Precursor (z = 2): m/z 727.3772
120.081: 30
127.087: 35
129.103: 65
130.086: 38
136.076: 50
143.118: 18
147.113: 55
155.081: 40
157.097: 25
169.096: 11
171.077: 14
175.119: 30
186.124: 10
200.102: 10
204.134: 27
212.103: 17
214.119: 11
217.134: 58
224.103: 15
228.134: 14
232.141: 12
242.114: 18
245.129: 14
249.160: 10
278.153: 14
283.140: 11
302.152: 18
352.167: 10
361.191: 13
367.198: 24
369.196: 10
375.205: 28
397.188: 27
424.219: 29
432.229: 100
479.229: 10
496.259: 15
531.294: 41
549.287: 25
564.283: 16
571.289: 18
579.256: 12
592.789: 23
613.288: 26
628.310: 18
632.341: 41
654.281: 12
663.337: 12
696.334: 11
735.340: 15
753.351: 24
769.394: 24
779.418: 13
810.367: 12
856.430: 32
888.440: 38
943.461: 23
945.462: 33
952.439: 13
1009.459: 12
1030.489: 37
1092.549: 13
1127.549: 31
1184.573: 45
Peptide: VGIGPSSSHTVGPMK, almost certain, 99%
Molecular formula: C62H104N18O20S | Calculated mass: 1452.7395 Da | Precursor mass error: +0.2 ppm | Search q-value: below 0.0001 | Species: Proteus mirabilis
What each peak is: 127.087 is int(GP-CO); 129.103 is a2; 130.086 is y1-NH3; 147.113 is y1; 155.081 is int(GP); 157.097 is b2; 224.103 is int(GPS-H2O); 228.134 is int(GIG); 242.114 is int(GPS); 278.153 is y2; 375.205 is y3; 432.229 is y4; 531.294 is y5; 564.283 is y11²⁺; 592.789 is y12²⁺; 632.341 is y6; 769.394 is y7; 856.430 is y8; 943.461 is y9; 1030.489 is y10; 1127.549 is y11; 1184.573 is y12

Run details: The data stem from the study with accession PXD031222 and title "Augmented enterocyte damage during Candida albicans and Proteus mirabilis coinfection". Species in the dataset: Candida albicans and Proteus mirabilis HI4320. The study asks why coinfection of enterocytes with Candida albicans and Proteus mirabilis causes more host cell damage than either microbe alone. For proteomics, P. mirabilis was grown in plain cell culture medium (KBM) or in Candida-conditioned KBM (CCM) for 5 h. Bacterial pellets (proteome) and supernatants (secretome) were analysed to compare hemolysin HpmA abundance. Sample conditions: strain: HI4320; medium: KBM cell culture medium; treatment: none (unconditioned medium); time: 5 h. The peptides result from digestion with trypsin. For these measurements the instrument was Q Exactive HF.